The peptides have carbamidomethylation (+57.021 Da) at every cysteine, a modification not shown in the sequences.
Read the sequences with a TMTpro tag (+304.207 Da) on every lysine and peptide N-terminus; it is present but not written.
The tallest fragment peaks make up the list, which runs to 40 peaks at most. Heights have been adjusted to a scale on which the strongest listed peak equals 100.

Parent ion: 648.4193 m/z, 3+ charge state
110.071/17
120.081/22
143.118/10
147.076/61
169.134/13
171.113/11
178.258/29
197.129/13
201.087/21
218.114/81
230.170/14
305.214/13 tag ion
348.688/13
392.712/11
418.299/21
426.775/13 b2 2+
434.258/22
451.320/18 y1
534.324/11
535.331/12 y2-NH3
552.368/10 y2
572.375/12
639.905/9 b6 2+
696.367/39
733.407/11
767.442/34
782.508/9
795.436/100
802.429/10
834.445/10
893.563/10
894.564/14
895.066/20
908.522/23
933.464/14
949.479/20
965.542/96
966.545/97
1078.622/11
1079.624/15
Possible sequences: {"KDILAELTK": 0.90}
PTMs: only the fixed ones; Calculated monoisotopic mass: 1942.2284 Da; Precursor mass error: +3.9 ppm; Cleavages seen: 4 of 8; From protein: E3 ubiquitin-protein ligase RNF123 (Rnf123, Q5XPI3); Neutral mass: 1942.236 Da; Order not fixed by the main ion series: K1-D2, I3-E6

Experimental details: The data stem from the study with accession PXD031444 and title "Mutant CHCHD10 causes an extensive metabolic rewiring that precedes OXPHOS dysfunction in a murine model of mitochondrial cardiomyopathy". Taxonomy: Mus musculus. Experimental condition: material: heart. The protein sample was treated with trypsin for digestion. The measurements used Orbitrap Fusion Lumos as the mass spectrometer and HCD for fragmentation.